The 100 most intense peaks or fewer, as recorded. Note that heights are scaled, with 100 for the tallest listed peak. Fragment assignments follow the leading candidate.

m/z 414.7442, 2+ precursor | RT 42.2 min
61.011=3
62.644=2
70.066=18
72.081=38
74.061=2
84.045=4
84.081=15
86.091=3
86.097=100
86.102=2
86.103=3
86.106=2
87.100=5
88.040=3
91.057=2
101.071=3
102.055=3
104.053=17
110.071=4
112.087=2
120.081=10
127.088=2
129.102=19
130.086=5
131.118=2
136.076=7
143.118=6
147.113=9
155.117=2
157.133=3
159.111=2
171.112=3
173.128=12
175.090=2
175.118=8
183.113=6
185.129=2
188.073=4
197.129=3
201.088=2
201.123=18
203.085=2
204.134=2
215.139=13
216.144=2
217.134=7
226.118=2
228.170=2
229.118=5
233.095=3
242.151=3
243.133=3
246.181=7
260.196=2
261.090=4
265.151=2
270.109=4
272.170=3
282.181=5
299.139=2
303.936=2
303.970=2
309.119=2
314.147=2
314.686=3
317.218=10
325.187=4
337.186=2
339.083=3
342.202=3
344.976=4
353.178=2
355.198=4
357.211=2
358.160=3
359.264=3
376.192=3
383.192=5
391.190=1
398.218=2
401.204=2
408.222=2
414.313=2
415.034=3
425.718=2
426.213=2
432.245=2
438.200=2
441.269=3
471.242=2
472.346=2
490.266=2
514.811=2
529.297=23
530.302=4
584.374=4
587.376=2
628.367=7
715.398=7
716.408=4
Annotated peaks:
147.113	y1
260.196	y2
317.218	y3
432.245	y4
529.297	y5
265.151	y5^2+
628.367	y6
314.686	y6^2+
715.398	y7
201.123	b2
129.102	y1-H2O
130.086	y1-NH3
183.113	b2-H2O
282.181	b3-H2O
173.128	a2
143.118	internal-GL-CO
171.112	internal-GL
197.129	internal-VP
270.109	internal-PDG
383.192	internal-PDGL
70.066	Imm-P
72.081	Imm-V
84.081	Imm-K-NH3
86.097	Imm-L/I
88.040	Imm-D
530.302	y5 13C
716.408	y7 13C
Peptide call: LSVPDGLK [99%]
Mods: none
Elemental formula: C37H65N9O12
Precursor error: -1.7 ppm
Backbone bonds with an ion: 7 of 7
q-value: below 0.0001
Source protein: Band 3 anion transport protein (Slc4a1, P04919)
Neutral mass: 827.474 Da
Likely interfering peptide: LEDLIVK/2 at m/z 415.26, with b2 243.133, y2 246.181, b3 358.160, y3 359.264, b4 471.242, y4 472.346, y5 587.376

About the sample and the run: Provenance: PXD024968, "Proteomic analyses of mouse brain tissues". Sample organism: Mus musculus. The peptides come from proteins digested with trypsin. Instrument: Q Exactive HF (fragmentation by HCD).